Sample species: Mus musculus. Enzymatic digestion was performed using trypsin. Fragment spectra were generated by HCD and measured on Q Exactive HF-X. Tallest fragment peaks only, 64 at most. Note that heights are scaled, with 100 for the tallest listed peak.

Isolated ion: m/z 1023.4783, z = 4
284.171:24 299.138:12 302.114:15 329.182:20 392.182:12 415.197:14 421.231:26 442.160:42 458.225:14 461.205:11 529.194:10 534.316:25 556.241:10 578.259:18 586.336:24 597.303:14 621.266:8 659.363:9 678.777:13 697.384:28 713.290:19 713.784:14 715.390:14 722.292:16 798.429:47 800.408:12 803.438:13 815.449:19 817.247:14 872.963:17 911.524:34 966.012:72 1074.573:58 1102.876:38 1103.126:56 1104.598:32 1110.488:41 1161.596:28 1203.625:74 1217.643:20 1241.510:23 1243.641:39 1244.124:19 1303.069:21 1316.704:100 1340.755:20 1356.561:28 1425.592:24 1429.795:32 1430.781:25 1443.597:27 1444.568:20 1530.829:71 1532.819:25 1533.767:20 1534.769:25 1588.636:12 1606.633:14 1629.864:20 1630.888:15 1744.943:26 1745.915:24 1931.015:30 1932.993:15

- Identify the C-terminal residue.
  Lysine (K).

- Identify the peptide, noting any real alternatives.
  SLQEQNSHDAMDSYYDYIWDVTILEYLTYLHHK, 0.99

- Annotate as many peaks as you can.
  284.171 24 y2
299.138 12 ?
302.114 15 internal WD
329.182 20 b3
392.182 12 internal DYI
415.197 14 internal IWD
421.231 26 y3
442.160 42 internal YYD
458.225 14 b4
461.205 11 ?
529.194 10 internal DSYY
534.316 25 y4
556.241 10 ?
578.259 18 internal DYIW
586.336 24 ?
597.303 14 ?
621.266 8 b11^2
659.363 9 ?
678.777 13 b12^2
697.384 28 y5
713.290 19 b13-18^2
713.784 14 b13-17^2
715.390 14 y11^2
722.292 16 b13^2
798.429 47 y6
800.408 12 ?
803.438 13 ?
815.449 19 y13^2
817.247 14 ?
872.963 17 y14^2
911.524 34 y7
966.012 72 y15^2
1074.573 58 y8
1102.876 38 ?
1103.126 56 ?
1104.598 32 ?
1110.488 41 b10
1161.596 28 y18^2
1203.625 74 y9
1217.643 20 ?
1241.510 23 b11
1243.641 39 ?
1244.124 19 ?
1303.069 21 ?
1316.704 100 y10
1340.755 20 ?
1356.561 28 b12
1425.592 24 b13-18
1429.795 32 y11
1430.781 25 ?
1443.597 27 b13
1444.568 20 ?
1530.829 71 y12
1532.819 25 ?
1533.767 20 ?
1534.769 25 ?
1588.636 12 b14-18
1606.633 14 b14
1629.864 20 ?
1630.888 15 ?
1744.943 26 y14
1745.915 24 ?
1931.015 30 y15
1932.993 15 ?

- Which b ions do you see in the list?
  b3, b4, b10, b11, b12, b13 and b14.

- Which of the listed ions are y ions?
  y2, y3, y4, y5, y6, y7, y8, y9, y10, y11, y12, y13, y14, y15 and y18.

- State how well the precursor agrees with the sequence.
  The m/z should be 1023.4756 in theory, so the error is +2.7 ppm.

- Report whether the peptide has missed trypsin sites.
  No site was missed.